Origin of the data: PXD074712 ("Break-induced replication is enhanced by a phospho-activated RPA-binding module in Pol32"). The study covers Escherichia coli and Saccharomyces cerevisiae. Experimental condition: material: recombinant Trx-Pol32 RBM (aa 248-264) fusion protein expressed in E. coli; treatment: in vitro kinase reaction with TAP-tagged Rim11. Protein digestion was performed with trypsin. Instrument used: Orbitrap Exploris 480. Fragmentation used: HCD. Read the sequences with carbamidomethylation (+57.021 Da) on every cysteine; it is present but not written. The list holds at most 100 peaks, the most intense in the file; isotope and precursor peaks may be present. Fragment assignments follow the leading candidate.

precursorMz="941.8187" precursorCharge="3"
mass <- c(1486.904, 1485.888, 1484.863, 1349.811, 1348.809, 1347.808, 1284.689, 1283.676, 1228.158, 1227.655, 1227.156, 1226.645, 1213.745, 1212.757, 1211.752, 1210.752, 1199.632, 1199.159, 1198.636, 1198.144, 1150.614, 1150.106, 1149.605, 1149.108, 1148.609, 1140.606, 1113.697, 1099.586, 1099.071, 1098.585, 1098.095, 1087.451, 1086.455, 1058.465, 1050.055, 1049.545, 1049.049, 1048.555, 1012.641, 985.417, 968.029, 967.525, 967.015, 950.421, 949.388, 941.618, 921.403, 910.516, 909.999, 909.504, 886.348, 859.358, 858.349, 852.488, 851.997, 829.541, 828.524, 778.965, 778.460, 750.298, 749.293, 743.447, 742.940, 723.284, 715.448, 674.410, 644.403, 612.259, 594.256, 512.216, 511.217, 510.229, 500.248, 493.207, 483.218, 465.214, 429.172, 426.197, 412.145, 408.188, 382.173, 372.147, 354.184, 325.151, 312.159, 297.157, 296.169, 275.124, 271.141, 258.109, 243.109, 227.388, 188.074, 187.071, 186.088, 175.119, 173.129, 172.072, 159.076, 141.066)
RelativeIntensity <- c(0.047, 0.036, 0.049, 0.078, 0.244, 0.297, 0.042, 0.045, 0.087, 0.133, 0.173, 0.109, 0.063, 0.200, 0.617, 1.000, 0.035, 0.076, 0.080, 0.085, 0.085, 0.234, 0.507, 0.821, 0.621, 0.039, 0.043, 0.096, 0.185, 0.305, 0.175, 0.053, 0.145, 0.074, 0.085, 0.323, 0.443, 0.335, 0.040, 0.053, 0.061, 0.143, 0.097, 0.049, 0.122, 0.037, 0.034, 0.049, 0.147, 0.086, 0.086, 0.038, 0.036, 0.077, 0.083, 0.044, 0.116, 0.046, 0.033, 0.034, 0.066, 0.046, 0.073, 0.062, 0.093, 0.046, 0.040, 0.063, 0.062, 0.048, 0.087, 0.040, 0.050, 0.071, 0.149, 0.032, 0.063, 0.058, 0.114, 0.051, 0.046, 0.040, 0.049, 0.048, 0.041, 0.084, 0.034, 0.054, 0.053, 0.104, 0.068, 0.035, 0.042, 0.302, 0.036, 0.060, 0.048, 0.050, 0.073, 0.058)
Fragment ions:
mz,ion
175.119,y1
644.403,y6
715.448,y7
828.524,y8
1012.641,y10
1113.697,y11
1210.752,y12
1347.808,y13
674.410,y13^2+
1484.863,y14
742.940,y14^2+
778.460,y15^2+
851.997,y16^2+
909.504,y17^2+
967.015,y18^2+
1048.555,y19^2+
1098.095,y20^2+
1148.609,y21^2+
1198.144,y22^2+
1226.645,y23^2+
1283.676,y24^2+
187.071,b2
258.109,b3
372.147,b4
429.172,b5
412.145,b5-17
510.229,b6-18
511.217,b6-17
612.259,b7-17
159.076,a2
172.072,internal NG
186.088,internal AN
243.109,internal ANG
271.141,internal NGV
275.124,internal HH
188.074,b2 isotope
512.216,b6-17 isotope
743.447,y14^2+ isotope
778.965,y15^2+ isotope
909.999,y17^2+ isotope
967.525,y18^2+ isotope
968.029,y18^2+ 2nd isotope
1049.049,y19^2+ isotope
1049.545,y19^2+ 2nd isotope
1050.055,y19^2+ 3rd isotope
1149.108,y21^2+ isotope
1149.605,y21^2+ 2nd isotope
1150.106,y21^2+ 3rd isotope
1198.636,y22^2+ isotope
1211.752,y12 isotope
1212.757,y12 2nd isotope
1227.156,y23^2+ isotope
1227.655,y23^2+ 2nd isotope
1228.158,y23^2+ 3rd isotope
1348.809,y13 isotope
1349.811,y13 2nd isotope
Leading candidate: GEANGVTVYDDFAHHPTAILATLAALR (0.99)
Modifications: none
Chemical formula: C126H195N35O39
Calculated monoisotopic mass: 2822.4351 Da
Mass error: -0.3 ppm
Explained intensity: 76%
Backbone bonds with an ion: 20 of 26
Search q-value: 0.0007
Precursor neutral mass: 2822.434 Da
Order taken from the database: G1-E2, A18-I19, T22-L26